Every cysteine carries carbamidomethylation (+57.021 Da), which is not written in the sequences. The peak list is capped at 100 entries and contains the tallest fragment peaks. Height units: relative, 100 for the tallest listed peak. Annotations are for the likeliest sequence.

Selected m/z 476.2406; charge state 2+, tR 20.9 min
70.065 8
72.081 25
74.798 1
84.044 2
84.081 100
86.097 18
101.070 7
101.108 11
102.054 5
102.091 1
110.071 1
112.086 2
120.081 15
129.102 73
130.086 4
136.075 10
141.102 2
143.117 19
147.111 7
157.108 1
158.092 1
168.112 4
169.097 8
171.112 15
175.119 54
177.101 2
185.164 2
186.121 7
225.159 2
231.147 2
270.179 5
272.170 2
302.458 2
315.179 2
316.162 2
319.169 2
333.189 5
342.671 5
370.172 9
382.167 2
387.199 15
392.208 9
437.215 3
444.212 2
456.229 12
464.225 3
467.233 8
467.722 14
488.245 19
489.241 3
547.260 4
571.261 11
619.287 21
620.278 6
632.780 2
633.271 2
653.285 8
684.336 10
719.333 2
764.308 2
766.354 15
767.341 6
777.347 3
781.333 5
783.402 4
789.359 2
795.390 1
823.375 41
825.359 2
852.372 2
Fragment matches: y1 +R = 175.119, y3 +PD = 387.199, y4 +T = 488.245, y5 +M = 619.287, y6 +F = 766.354, y7 +G = 823.375, b2 +KG = 186.121, b3 +F = 333.189, b4 +M = 464.225, b7 +TPD = 777.347, y1-H2O = 157.108, y1-NH3 = 158.092, y3-NH3 = 370.172, b2-H2O = 168.112, b2-NH3 = 169.097, b3-H2O = 315.179, b3-NH3 = 316.162, b5-H2O = 547.260, a1 = 101.108, p-H2O²⁺ = 467.233, p-NH3²⁺ = 467.722, immonium P = 70.065, immonium K-NH3 = 84.081, immonium R-NH3 = 112.086, immonium F = 120.081
Rank 1: KGFMTPDR [99%]
Calculated mass: 950.4644 Da
Mass error: +2.4 ppm
Explained intensity: 55%
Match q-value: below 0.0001
Measured neutral mass: 950.467 Da

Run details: Biological source: Nasonia vitripennis. Proteolytic enzyme: trypsin. Acquisition instrument: Q Exactive HF.